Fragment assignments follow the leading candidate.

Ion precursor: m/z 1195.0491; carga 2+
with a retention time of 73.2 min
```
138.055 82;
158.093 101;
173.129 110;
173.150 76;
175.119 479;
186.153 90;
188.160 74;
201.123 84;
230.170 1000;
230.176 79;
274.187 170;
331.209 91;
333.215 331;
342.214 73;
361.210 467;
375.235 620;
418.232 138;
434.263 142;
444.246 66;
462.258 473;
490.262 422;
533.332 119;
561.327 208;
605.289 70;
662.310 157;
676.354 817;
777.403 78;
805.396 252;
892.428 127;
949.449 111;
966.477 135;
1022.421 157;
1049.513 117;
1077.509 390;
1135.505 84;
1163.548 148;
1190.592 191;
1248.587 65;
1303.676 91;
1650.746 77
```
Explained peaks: 230.170: cleaved tag; 676.354: b4; 375.235: y3; 175.119: y1; 462.258: b2; 361.210: b1; 490.262: y4; 1077.509: b8; 333.215: a1; 805.396: b5; 561.327: b3; 1190.592: b9; 274.187: y2; 1022.421: y9-CH4SO; 434.263: a2; 892.428: b6; 533.332: a3; 1049.513: a8; 949.449: b7; 173.129: internal TV-CO; 158.093: y1-NH3; 1303.676: b10; 1135.505: y10-CH4SO; 201.123: internal TV; 777.403: a5; 605.289: y5; 444.246: b2-H2O; 1248.587: y11-CH4SO
Possible sequences:
- [TMT6plex]-MTVDESGQLISC[Carbamidomethyl]SM[Oxidation]DDTVR [high, 99%]
Molecular formula: C92[13C]4H162N25[15N]O38S3
Theoretical neutral mass: 2388.0810 Da
Mass error: +1.1 ppm
Backbone bonds with an ion: 15 of 18
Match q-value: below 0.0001
Protein: WD repeat-containing protein 1 (WDR1, O75083)
Protein positions: 371-389

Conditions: Material from Homo sapiens was analysed. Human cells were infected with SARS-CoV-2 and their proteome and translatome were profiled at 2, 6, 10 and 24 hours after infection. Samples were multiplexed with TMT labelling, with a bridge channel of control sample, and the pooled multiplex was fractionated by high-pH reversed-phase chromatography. The peptides come from proteins digested with trypsin. The mass spectrometer used was Q Exactive HF, with HCD as the fragmentation method.